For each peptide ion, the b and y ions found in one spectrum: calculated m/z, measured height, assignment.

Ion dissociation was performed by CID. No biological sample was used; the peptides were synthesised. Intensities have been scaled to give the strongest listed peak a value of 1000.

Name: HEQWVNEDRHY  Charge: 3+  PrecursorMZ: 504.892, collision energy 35
(160.074,8) <y2^2>
(182.081,191) <y1>
(198.087,4) <b3^2>
(238.124,187) <y3^2>
(267.109,190) <b2>
(291.127,159) <b4^2>
(295.638,141) <y4^2>
(319.140,39) <y2>
(340.661,71) <b5^2>
(360.159,79) <y5^2>
(395.167,132) <b3>
(397.683,21) <b6^2>
(417.180,416) <y6^2>
(462.204,98) <b7^2>
(466.715,100) <y7^2>
(475.241,93) <y3>
(519.717,3) <b8^2>
(559.754,169) <y8^2>
(581.247,750) <b4>
(590.268,285) <y4>
(597.768,240) <b9^2>
(623.784,121) <y9^2>
(666.297,1000) <b10^2>
(680.315,410) <b5>
(688.305,581) <y10^2>
(719.311,235) <y5>
(794.358,81) <b6>
(833.354,635) <y6>
(923.401,61) <b7>
(932.422,32) <y7>
(1038.427,69) <b8>
(1118.501,9) <y8>
(1194.529,8) <b9>

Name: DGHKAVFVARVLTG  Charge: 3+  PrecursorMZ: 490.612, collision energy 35
(173.056,9) <b2>
(177.087,145) <y2>
(255.127,5) <b5^2>
(273.174,5) <y5^2>
(304.661,39) <b6^2>
(308.692,3) <y6^2>
(310.115,32) <b3>
(358.227,72) <y7^2>
(378.195,236) <b7^2>
(389.239,14) <y4>
(427.730,348) <b8^2>
(438.210,26) <b4>
(463.248,138) <b9^2>
(481.295,1000) <y9^2>
(509.247,26) <b5>
(541.299,111) <b10^2>
(545.341,81) <y5>
(580.861,21) <y11^2>
(590.833,164) <b11^2>
(608.315,144) <b6>
(616.378,440) <y6>
(647.375,807) <b12^2>
(649.391,33) <y12^2>
(677.901,11) <y13^2>
(697.899,188) <b13^2>
(715.446,188) <y7>
(755.383,146) <b7>
(854.452,11) <b8>
(862.515,39) <y8>
(925.489,1) <b9>
(1032.620,1) <y10>

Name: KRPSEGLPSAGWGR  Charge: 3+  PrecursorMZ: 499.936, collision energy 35
(143.105,2) <b2^2>
(175.119,8) <y1>
(209.614,2) <y3^2>
(232.140,13) <y2>
(235.148,2) <b4^2>
(238.124,11) <y4^2>
(273.643,2) <y5^2>
(285.203,18) <b2>
(299.669,7) <b5^2>
(317.159,1) <y6^2>
(328.180,13) <b6^2>
(365.685,1000) <y7^2>
(382.256,5) <b3>
(384.722,354) <b7^2>
(418.220,31) <y3>
(422.227,13) <y8^2>
(433.248,75) <b8^2>
(450.738,5) <y9^2>
(469.288,6) <b4>
(475.241,162) <y4>
(476.764,93) <b9^2>
(512.283,81) <b10^2>
(515.259,2) <y10^2>
(540.793,31) <b11^2>
(546.278,119) <y5>
(598.331,23) <b5>
(607.302,16) <y12^2>
(633.310,143) <y6>
(655.352,20) <b6>
(662.344,3) <b13^2>
(685.352,14) <y13^2>
(730.363,398) <y7>
(768.436,595) <b7>
(843.447,1) <y8>
(865.489,1) <b8>
(900.469,3) <y9>
(952.521,1) <b9>
(1023.558,1) <b10>
(1080.580,1) <b11>
(1116.543,1) <y11>

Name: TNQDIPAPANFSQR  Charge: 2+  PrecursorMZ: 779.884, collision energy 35
(303.178,2) <y2>
(344.156,19) <b3>
(390.210,14) <y3>
(410.209,2) <y7^2>
(459.183,72) <b4>
(494.254,16) <y9^2>
(537.278,43) <y4>
(550.796,20) <y10^2>
(572.267,322) <b5>
(608.309,13) <y11^2>
(651.321,38) <y5>
(669.320,11) <b6>
(672.339,53) <y12^2>
(722.358,42) <y6>
(729.360,7) <y13^2>
(740.357,96) <b7>
(819.411,169) <y7>
(837.410,5) <b8>
(890.448,18) <y8>
(908.447,12) <b9>
(987.501,1000) <y9>
(1022.490,8) <b10>
(1100.585,56) <y10>
(1169.559,34) <b11>
(1215.612,28) <y11>
(1256.591,3) <b12>
(1343.670,2) <y12>
(1384.649,8) <b13>

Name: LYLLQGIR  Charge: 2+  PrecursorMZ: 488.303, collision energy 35
(175.119,44) <y1>
(237.145,1) <y4^2>
(277.155,470) <b2>
(288.203,33) <y2>
(293.687,1) <y5^2>
(345.224,251) <y3>
(350.229,52) <y6^2>
(390.239,281) <b3>
(431.761,35) <y7^2>
(473.283,312) <y4>
(503.323,68) <b4>
(586.367,435) <y5>
(631.381,95) <b5>
(688.403,18) <b6>
(699.451,1000) <y6>
(801.487,53) <b7>
(862.515,48) <y7>

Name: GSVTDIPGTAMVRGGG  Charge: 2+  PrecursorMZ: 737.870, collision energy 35
(244.129,4) <b3>
(345.177,14) <b4>
(346.183,35) <y4>
(403.203,6) <y9^2>
(445.252,29) <y5>
(451.729,8) <y10^2>
(460.204,37) <b5>
(508.271,15) <y11^2>
(573.288,301) <b6>
(576.292,53) <y6>
(616.309,31) <y13^2>
(643.332,34) <b13^2>
(647.329,47) <y7>
(665.843,20) <y14^2>
(670.341,14) <b7>
(671.843,33) <b14^2>
(700.354,30) <b15^2>
(709.359,31) <y15^2>
(727.362,8) <b8>
(748.377,12) <y8>
(805.398,21) <y9>
(828.410,27) <b9>
(899.447,40) <b10>
(902.451,1000) <y10>
(1015.535,57) <y11>
(1030.487,18) <b11>
(1129.556,26) <b12>
(1130.562,47) <y12>
(1231.610,14) <y13>
(1285.657,2) <b13>
(1342.678,1) <b14>

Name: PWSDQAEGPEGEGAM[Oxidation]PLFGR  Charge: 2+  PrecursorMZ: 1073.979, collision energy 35
(371.171,54) <b3>
(379.209,73) <y3>
(486.198,306) <b4>
(492.293,24) <y4>
(589.346,812) <y5>
(590.277,287) <y11^2>
(614.257,81) <b5>
(667.314,63) <y13^2>
(685.294,132) <b6>
(731.835,6) <y14^2>
(736.381,183) <y6>
(767.354,18) <y15^2>
(807.418,55) <y7>
(814.337,366) <b7>
(831.383,20) <y16^2>
(864.440,429) <y8>
(871.358,111) <b8>
(888.896,8) <y17^2>
(932.413,78) <y18^2>
(968.411,20) <b9>
(993.482,88) <y9>
(1025.452,49) <y19^2>
(1050.504,425) <y10>
(1097.453,149) <b10>
(1154.475,49) <b11>
(1179.546,28) <y11>
(1276.599,385) <y12>
(1283.517,238) <b12>
(1333.620,1000) <y13>
(1340.539,32) <b13>
(1411.576,99) <b14>
(1462.663,349) <y14>
(1533.700,232) <y15>
(1558.611,342) <b15>
(1655.664,7) <b16>
(1661.759,146) <y16>
(1768.748,61) <b17>
(1776.786,57) <y17>
(1863.818,86) <y18>
(1915.817,89) <b18>
(1972.838,18) <b19>

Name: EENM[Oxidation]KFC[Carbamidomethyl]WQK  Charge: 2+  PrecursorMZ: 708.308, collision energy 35
(259.092,44) <b2>
(275.171,43) <y2>
(373.135,52) <b3>
(398.171,54) <b6^2>
(461.251,242) <y3>
(478.186,6) <b7^2>
(520.171,113) <b4>
(522.244,121) <y7^2>
(571.226,50) <b8^2>
(579.265,1000) <y8^2>
(621.281,563) <y4>
(635.255,142) <b9^2>
(648.266,80) <b5>
(768.350,772) <y5>
(795.334,153) <b6>
(896.445,286) <y6>
(955.365,102) <b7>
(1043.480,53) <y7>
(1141.444,111) <b8>
(1157.523,58) <y8>
(1269.503,155) <b9>

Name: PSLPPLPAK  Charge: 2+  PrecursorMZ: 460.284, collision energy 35
(147.113,3) <y1>
(185.092,110) <b2>
(218.150,4) <y2>
(298.176,169) <b3>
(311.700,32) <y6^2>
(315.203,77) <y3>
(368.242,34) <y7^2>
(395.229,23) <b4>
(411.758,17) <y8^2>
(428.287,4) <y4>
(492.282,2) <b5>
(525.340,63) <y5>
(605.366,81) <b6>
(622.392,1000) <y6>
(702.419,5) <b7>
(735.476,212) <y7>
(773.456,21) <b8>
(822.508,108) <y8>